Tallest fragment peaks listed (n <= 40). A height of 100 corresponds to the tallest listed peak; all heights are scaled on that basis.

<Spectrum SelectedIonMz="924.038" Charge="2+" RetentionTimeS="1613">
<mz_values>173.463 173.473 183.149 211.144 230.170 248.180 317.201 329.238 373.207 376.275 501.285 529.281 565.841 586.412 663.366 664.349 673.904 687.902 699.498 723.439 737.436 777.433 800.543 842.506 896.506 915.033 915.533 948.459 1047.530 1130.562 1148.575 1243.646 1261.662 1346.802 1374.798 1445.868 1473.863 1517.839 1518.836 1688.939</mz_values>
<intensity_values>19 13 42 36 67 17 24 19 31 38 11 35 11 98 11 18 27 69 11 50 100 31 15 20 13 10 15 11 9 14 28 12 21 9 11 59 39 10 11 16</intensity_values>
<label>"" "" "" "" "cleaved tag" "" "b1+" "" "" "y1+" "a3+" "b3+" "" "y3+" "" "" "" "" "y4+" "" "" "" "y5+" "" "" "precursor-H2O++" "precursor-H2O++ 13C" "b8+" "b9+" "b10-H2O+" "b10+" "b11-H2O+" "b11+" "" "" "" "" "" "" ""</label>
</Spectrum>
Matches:
1) (tmt)-SPDFGGASVTIPLK(tmt) (99%)
Bonds covered: 7 of 13
From protein: Pentafunctional AROM polypeptide (CTHT_0008860, G0S061)
Species: Chaetomium thermophilum
Observed mass: 1846.061 Da
Residues whose order the peaks leave open: P2-D3, F4-S8, P12-L13

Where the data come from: The origin of the sample is Thermochaetoides thermophila. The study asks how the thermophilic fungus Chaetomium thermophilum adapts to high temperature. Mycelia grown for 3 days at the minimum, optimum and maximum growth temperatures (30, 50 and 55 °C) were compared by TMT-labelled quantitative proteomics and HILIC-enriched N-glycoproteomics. Experimental condition: strain: CGMCC 3.17990; material: mycelium; medium: CCM medium; time: 3 days growth; temperature: 30, 50 and 55 °C mixed in one TMT set; fraction: 15. enzyme=trypsin. Run on Q Exactive Plus, fragmented with HCD.